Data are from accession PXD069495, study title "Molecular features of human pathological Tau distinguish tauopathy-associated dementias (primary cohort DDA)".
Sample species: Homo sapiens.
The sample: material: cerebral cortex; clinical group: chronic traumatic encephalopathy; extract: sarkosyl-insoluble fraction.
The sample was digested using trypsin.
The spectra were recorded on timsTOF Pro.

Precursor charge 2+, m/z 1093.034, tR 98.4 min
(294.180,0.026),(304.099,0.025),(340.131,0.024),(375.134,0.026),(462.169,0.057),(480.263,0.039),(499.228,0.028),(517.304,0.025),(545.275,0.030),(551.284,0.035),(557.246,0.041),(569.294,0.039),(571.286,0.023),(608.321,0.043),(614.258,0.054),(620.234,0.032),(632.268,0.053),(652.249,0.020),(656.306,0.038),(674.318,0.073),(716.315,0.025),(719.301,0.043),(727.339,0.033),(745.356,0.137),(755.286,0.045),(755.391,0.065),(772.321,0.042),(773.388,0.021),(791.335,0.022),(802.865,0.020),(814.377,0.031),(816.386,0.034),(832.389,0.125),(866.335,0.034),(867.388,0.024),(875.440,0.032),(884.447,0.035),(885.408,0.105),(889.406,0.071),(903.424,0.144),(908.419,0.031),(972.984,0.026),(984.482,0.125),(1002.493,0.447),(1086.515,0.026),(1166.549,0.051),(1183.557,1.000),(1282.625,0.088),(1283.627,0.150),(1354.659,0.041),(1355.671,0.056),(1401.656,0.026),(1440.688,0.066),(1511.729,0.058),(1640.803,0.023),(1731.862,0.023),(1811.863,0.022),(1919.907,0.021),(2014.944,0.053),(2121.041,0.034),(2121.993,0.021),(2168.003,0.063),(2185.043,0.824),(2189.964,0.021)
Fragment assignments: 294.180 is y(2) | 304.099 is int. C(+71.04)E | 375.134 is int. C(+71.04)EA | 462.169 is int. SC(+71.04)EA | 480.263 is y(3) | 545.275 is b(5) | 608.321 is y(4) | 656.306 is b(6)-H2O | 674.318 is b(6) | 727.339 is b(7)-H2O | 745.356 is b(7) | 755.391 is y(5) | 814.377 is b(8)-H2O | 832.389 is b(8) | 867.388 is y(6)-NH3 | 884.447 is y(6) | 885.408 is b(9)-H2O | 903.424 is b(9) | 984.482 is b(10)-H2O | 1002.493 is b(10) | 1086.515 is y(8) | 1166.549 is y(9)-NH3 | 1183.557 is y(9) | 1282.625 is y(10) | 1283.627 is b(13)-H2O | 1440.688 is y(12) | 1511.729 is y(13) | 1640.803 is y(14) | 2014.944 is y(17) | 2185.043 is prec
Call: GILSC(+71.04)EASAVPMAEFQWFK
How sure: 99%
Modified residues: propionamide on C5 | Formula: C100H149N23O28S2 | Theoretical neutral mass: 2184.0384 Da | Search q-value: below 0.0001 | Source protein: Opioid-binding protein/cell adhesion molecule (OPCML, Q14982) | Measured neutral mass: 2184.053 Da | Stretches of unproven order: G1-I2, L3-C5, M12-A13, F18-K19